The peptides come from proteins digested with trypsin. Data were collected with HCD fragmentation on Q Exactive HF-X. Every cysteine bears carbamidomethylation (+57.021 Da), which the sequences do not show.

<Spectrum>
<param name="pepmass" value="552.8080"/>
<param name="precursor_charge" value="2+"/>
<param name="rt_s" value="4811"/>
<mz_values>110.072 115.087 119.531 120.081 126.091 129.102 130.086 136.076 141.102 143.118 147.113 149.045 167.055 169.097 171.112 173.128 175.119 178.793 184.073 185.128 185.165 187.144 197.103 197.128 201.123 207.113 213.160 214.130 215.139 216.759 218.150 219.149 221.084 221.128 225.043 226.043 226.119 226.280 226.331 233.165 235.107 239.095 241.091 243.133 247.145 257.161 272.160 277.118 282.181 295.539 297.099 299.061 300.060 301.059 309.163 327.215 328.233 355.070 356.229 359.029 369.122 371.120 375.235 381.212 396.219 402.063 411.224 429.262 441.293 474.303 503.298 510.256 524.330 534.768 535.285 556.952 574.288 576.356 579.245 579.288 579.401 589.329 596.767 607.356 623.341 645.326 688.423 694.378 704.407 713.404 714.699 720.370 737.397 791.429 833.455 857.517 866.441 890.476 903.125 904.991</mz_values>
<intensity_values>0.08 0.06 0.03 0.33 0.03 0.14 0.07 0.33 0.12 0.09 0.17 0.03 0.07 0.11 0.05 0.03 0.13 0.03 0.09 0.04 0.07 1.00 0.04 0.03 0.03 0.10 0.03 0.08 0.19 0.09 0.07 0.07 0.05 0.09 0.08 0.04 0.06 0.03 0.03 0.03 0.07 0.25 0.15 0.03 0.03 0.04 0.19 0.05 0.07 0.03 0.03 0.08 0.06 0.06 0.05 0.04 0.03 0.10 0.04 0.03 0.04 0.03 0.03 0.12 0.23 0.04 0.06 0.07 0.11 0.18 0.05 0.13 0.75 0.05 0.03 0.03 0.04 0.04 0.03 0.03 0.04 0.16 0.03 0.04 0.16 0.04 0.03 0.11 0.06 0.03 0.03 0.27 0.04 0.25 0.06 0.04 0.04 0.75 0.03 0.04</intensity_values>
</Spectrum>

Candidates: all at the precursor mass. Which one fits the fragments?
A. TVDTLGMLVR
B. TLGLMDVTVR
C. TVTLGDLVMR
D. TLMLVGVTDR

Answer: B (TLGLMDVTVR). Series b and y, matched ions: 3 for A, 9 for B, 2 for C and 3 for D.

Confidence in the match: confident, 99%
Assignments:
175.119	y1
375.235	y3
474.303	y4
589.329	y5
720.370	y6
833.455	y7
890.476	y8
215.139	b2
272.160	b3
257.161	y2-NH3
197.128	b2-H2O
187.144	a2